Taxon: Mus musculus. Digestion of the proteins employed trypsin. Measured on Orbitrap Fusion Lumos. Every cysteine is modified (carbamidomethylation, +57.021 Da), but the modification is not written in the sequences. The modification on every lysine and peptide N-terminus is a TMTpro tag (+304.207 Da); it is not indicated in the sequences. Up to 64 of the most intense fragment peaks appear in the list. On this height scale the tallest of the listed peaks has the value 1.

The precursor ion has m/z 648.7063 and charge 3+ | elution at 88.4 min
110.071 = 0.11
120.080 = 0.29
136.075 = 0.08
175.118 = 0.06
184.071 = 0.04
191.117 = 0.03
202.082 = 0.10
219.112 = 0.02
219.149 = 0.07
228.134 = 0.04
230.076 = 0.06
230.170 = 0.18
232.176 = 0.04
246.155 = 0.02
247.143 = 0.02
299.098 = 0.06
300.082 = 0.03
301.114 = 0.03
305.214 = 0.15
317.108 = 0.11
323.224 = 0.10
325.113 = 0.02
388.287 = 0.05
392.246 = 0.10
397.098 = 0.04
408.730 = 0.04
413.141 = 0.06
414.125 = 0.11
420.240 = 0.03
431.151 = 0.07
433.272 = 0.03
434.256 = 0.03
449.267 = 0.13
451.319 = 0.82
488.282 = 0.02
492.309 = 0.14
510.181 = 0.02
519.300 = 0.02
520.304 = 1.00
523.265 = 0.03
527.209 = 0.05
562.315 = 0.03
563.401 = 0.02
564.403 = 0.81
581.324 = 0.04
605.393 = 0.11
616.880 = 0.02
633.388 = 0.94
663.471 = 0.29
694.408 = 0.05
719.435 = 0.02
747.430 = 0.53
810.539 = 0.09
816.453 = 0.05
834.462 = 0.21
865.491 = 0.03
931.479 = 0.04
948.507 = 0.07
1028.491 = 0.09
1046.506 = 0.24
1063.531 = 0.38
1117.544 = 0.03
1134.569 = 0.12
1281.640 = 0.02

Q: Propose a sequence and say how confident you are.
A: SGALNSNDAFVLK (confidence 99%)

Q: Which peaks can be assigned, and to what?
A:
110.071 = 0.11 n/a
120.080 = 0.29 imm. F
136.075 = 0.08 n/a
175.118 = 0.06 n/a
184.071 = 0.04 int. NS-H2O
191.117 = 0.03 int. AF-CO
202.082 = 0.10 int. NS
219.112 = 0.02 int. AF
219.149 = 0.07 int. FV-CO
228.134 = 0.04 int. LN
230.076 = 0.06 int. ND
230.170 = 0.18 n/a
232.176 = 0.04 n/a
246.155 = 0.02 n/a
247.143 = 0.02 int. FV
299.098 = 0.06 int. SND-H2O
300.082 = 0.03 n/a
301.114 = 0.03 int. NDA
305.214 = 0.15 cleaved tag
317.108 = 0.11 int. SND
323.224 = 0.10 n/a
325.113 = 0.02 n/a
388.287 = 0.05 n/a
392.246 = 0.10 b1
397.098 = 0.04 n/a
408.730 = 0.04 n/a
413.141 = 0.06 n/a
414.125 = 0.11 n/a
420.240 = 0.03 n/a
431.151 = 0.07 int. NSND
433.272 = 0.03 n/a
434.256 = 0.03 n/a
449.267 = 0.13 b2
451.319 = 0.82 y1
488.282 = 0.02 n/a
492.309 = 0.14 a3
510.181 = 0.02 n/a
519.300 = 0.02 n/a
520.304 = 1.00 b3
523.265 = 0.03 n/a
527.209 = 0.05 n/a
562.315 = 0.03 n/a
563.401 = 0.02 n/a
564.403 = 0.81 y2
581.324 = 0.04 n/a
605.393 = 0.11 a4
616.880 = 0.02 n/a
633.388 = 0.94 b4
663.471 = 0.29 y3
694.408 = 0.05 n/a
719.435 = 0.02 a5
747.430 = 0.53 b5
810.539 = 0.09 y4
816.453 = 0.05 b6-H2O
834.462 = 0.21 b6
865.491 = 0.03 n/a
931.479 = 0.04 b7-NH3
948.507 = 0.07 b7
1028.491 = 0.09 n/a
1046.506 = 0.24 b8-NH3
1063.531 = 0.38 b8
1117.544 = 0.03 b9-NH3
1134.569 = 0.12 b9
1281.640 = 0.02 b10

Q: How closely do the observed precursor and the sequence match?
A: Referenced to the computed m/z of 648.7064, the error is -0.1 ppm.